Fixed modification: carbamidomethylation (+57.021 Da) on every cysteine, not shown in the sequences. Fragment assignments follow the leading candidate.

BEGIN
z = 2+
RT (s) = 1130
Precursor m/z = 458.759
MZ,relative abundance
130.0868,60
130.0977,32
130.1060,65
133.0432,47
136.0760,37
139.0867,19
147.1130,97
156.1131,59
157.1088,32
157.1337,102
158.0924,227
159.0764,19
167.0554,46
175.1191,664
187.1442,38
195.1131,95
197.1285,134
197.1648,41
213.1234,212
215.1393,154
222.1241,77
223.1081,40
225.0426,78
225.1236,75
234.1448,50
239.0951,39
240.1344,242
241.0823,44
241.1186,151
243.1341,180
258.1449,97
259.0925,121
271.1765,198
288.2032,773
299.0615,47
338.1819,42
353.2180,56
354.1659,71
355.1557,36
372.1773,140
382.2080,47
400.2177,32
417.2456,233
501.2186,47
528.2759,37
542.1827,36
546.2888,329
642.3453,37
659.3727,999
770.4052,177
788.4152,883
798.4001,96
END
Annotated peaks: 175.1191 [y1]; 288.2032 [y2]; 417.2456 [y3]; 546.2888 [y4]; 659.3727 [y5]; 788.4152 [y6]; 258.1449 [b2]; 157.1088 [y1-H2O]; 158.0924 [y1-NH3]; 271.1765 [y2-NH3]; 400.2177 [y3-NH3]; 528.2759 [y4-H2O]; 642.3453 [y5-NH3]; 770.4052 [y6-H2O]; 240.1344 [b2-H2O]; 241.1186 [b2-NH3]; 353.2180 [b3-H2O]; 215.1393 [int. EL-CO]; 225.1236 [int. EL-H2O]; 241.0823 [int. EE-H2O]; 243.1341 [int. EL]; 259.0925 [int. EE]; 354.1659 [int. ELE-H2O]; 372.1773 [int. ELE]; 501.2186 [int. ELEE]
Assignment: KELEELR
ID confidence: 0.90
Next best: none found
Intensity explained: 78% | Observed mass: 915.503 Da

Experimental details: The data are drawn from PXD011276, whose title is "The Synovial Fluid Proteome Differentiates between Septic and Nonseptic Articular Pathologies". Sample organism: Equus caballus. Recorded for this sample: material: synovial fluid; health: osteochondrosis; extract: ProteoMiner low-abundance protein enrichment, on-bead tryptic digest. The protease here was trypsin. The instrument in this experiment was Q Exactive.